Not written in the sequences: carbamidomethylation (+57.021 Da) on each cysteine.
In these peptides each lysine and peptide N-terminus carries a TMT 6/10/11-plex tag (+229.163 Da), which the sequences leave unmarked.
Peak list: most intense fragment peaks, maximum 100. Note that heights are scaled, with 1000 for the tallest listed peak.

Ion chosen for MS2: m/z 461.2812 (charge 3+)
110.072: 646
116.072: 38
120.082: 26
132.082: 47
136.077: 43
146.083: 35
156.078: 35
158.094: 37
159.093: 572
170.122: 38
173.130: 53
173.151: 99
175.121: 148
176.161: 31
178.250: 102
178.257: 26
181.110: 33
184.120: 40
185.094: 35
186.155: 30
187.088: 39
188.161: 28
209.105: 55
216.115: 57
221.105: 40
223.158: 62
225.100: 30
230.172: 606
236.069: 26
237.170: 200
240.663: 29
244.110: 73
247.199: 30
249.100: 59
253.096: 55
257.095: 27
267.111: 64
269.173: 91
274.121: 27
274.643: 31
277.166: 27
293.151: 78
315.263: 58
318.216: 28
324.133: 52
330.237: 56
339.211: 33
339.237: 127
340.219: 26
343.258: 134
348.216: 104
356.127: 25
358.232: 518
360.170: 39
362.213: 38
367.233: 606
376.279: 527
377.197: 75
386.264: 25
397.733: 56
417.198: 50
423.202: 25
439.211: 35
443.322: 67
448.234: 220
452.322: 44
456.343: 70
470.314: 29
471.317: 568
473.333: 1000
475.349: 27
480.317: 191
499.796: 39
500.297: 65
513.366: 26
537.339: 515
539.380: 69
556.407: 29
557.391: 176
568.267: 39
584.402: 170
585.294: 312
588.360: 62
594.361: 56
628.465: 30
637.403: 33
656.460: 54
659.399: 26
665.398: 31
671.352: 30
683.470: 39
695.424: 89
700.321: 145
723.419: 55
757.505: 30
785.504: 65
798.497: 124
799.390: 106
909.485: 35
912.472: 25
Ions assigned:
376.279 y_1 +K
473.333 y_2 +P
237.170 y_2++
588.360 y_3 +D
659.399 y_4 +A
367.233 b_1 +H
184.120 b_1++
480.317 b_2 +L
240.663 b_2++
537.339 b_3 +G
269.173 b_3++
723.419 b_4 +W
362.213 b_4++
397.733 b_5++ +A
909.485 b_6 +D
339.237 a_1
452.322 a_2
695.424 a_4
216.115 internal-GW-CO
244.110 internal-GW
110.072 immonium H
159.093 immonium W
230.172 cleaved tag
Peptide matches:
1. HLGWADPK, probability 90%
PTMs: only the fixed ones
Molecular formula: C59[13C]8H102N14[15N]2O15
Intensity explained: 51%
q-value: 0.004
Measured neutral mass: 1380.822 Da

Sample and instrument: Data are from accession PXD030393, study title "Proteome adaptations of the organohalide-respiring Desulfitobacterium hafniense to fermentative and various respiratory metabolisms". Sample species: Desulfitobacterium hafniense DCB-2. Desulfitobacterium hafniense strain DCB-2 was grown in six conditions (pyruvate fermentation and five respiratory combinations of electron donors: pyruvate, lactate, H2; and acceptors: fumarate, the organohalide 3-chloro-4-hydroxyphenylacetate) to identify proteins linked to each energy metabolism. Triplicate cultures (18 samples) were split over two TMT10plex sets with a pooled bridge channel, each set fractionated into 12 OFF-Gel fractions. Proteolytic enzyme: trypsin. Spectra were recorded on Orbitrap Fusion Lumos using HCD fragmentation.